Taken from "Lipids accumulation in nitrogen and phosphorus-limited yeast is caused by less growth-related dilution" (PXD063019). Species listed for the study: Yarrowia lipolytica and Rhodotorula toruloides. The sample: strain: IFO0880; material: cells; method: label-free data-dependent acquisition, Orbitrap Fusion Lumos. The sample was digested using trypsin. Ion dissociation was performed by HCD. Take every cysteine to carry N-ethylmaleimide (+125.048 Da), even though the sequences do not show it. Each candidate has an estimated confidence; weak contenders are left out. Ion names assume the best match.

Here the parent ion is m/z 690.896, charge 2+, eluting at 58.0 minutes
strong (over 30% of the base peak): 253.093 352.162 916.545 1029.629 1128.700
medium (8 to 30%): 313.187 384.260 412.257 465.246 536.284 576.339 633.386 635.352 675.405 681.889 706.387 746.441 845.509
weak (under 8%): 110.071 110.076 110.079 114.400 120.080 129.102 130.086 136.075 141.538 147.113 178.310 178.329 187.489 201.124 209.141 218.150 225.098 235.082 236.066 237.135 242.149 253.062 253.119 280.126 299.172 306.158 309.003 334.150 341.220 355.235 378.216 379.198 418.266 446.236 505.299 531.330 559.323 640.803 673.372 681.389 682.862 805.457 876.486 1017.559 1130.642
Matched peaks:
110.071	imm. H
129.102	y(1)-H2O
130.086	y(1)-NH3
147.113	y(1)
201.124	y(2)-NH3
209.141	int HV-CO
218.150	y(2)
225.098	a(2)
235.082	b(2)-H2O
237.135	int HV
242.149	int AVA
253.093	b(2)
334.150	b(3)-H2O
341.220	int AVAV
352.162	b(3)
355.235	int LAVA
418.266	y(4)
465.246	b(4)
505.299	y(5)
536.284	b(5)
576.339	y(6)
633.386	y(13)++
635.352	b(6)
675.405	y(7)
681.889	prec-H2O++
706.387	b(7)
746.441	y(8)
805.457	b(8)
845.509	y(9)
876.486	b(9)
916.545	y(10)
1029.629	y(11)
1128.700	y(12)
Assignment: DHVLAVAVASSIAK [99%]
Modified residues: none; Chemical formula: C61H105N17O19; Explained intensity: 82%; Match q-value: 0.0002; Measured neutral mass: 1379.777 Da; Order not shown by the fragments: S11-I12